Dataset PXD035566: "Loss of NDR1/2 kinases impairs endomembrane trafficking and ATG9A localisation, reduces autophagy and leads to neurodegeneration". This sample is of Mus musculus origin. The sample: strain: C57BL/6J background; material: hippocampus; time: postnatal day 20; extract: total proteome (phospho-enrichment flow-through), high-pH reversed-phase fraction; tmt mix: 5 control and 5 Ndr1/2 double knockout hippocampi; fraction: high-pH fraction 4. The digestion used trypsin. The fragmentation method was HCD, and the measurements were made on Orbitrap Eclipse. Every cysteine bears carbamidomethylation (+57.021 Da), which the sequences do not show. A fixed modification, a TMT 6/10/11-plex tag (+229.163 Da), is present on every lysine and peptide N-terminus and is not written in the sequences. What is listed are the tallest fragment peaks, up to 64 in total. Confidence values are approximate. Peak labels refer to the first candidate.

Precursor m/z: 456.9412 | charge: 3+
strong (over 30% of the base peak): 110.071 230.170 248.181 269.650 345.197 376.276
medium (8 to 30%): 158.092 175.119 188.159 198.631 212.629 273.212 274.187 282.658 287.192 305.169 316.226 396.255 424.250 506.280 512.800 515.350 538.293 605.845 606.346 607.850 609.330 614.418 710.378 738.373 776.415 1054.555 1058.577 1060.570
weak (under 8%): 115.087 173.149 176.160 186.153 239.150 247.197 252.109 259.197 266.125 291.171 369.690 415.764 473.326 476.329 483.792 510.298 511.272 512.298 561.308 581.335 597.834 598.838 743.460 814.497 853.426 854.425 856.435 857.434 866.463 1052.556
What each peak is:
H immonium	110.071
b2^2+	212.629
cleaved tag	230.170
a1	259.197
b3^2+	269.650
b1	287.192
b4^2+	305.169
y3^2+	316.226
b5^2+	369.690
y1	376.276
a2	396.255
b2	424.250
a3	510.298
y2-NH3	515.350
b3	538.293
a4	581.335
b4	609.330
y3-NH3	614.418
a5	710.378
b5	738.373
y4-NH3	743.460
y5-NH3	814.497
Best match: GHNAEVRK
Match confidence: 98%
Formula: C53[13C]8H103N17[15N]2O16 | Calculated monoisotopic mass: 1367.8039 Da | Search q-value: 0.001 | Protein: Heterogeneous nuclear ribonucleoproteins A2/B1 (Hnrnpa2b1, O88569) | Residues: 179-186 | Measured neutral mass: 1367.802 Da